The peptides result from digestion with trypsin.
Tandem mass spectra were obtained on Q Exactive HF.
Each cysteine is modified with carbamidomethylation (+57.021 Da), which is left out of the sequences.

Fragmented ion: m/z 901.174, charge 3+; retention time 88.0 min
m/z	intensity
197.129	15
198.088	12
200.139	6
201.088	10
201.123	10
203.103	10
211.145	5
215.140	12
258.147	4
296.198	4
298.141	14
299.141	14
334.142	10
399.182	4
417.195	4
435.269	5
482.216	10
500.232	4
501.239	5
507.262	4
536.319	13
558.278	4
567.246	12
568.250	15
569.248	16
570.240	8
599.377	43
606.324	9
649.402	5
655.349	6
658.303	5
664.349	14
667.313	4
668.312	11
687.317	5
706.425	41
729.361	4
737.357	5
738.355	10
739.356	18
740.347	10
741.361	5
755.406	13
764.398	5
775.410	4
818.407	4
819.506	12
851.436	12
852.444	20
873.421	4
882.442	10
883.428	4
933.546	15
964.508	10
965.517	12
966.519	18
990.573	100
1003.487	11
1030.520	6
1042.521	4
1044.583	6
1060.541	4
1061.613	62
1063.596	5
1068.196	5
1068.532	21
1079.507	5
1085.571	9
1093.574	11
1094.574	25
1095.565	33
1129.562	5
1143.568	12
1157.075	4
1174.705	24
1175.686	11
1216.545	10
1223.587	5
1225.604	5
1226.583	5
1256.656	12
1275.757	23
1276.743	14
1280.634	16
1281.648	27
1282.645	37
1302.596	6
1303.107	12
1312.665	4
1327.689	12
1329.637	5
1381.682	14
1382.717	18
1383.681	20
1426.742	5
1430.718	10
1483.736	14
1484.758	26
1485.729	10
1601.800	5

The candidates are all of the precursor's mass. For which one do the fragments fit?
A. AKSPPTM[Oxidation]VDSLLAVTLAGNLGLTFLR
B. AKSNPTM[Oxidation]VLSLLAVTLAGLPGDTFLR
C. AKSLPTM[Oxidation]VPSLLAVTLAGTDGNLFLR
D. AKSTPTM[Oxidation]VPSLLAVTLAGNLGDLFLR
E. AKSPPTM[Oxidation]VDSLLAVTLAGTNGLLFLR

Option A. For the b and y ions, the match counts are 18 for A, 3 for B, 2 for C, 2 for D and 14 for E.

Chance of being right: 0.99
Ion assignments: y3 at 435.269 | y4 at 536.319 | y5 at 649.402 | y6 at 706.425 | y7 at 819.506 | y8 at 933.546 | y9 at 990.573 | y10 at 1061.613 | y11 at 1174.705 | y12 at 1275.757 | b2 at 200.139 | b7 at 729.361 | b11 at 1143.568 | b12 at 1256.656 | b13 at 1327.689 | b13++ at 664.349 | b14 at 1426.742 | b15++ at 764.398 | y10-NH3 at 1044.583 | b13-H2O++ at 655.349 | b15-H2O++ at 755.406